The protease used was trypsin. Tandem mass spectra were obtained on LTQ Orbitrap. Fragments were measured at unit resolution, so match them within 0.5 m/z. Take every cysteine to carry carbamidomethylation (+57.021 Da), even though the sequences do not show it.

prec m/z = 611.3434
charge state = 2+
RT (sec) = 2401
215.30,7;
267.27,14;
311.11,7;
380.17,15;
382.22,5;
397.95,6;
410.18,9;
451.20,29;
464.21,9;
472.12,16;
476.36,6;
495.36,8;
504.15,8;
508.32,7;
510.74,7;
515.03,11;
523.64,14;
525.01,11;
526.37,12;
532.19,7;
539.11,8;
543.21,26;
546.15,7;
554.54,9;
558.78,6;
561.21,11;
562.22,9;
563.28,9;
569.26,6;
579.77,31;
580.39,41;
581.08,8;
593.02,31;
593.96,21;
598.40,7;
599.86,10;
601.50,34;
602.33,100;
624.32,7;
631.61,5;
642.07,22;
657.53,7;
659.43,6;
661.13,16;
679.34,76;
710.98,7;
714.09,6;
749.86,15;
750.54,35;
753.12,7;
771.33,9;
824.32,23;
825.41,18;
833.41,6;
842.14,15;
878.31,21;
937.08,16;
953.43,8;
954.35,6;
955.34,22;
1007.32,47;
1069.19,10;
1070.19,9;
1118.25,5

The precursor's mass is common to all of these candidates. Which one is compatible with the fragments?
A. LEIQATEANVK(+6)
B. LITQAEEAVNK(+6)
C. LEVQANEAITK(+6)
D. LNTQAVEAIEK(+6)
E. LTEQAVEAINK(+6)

Answer: E

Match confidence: firm
Labelled peaks: {"y2": 267.27, "y3": 380.17, "y4": 451.20, "b4": 472.12, "y9(2+)": 504.15, "b5": 543.21, "y5": 580.39, "prec-H2O(2+)": 602.33, "b6-H2O": 624.32, "b6": 642.07, "y6": 679.34, "y7": 750.54, "b7": 771.33, "b8-H2O": 824.32, "b8": 842.14, "y8": 878.31, "b9": 955.34, "y9": 1007.32}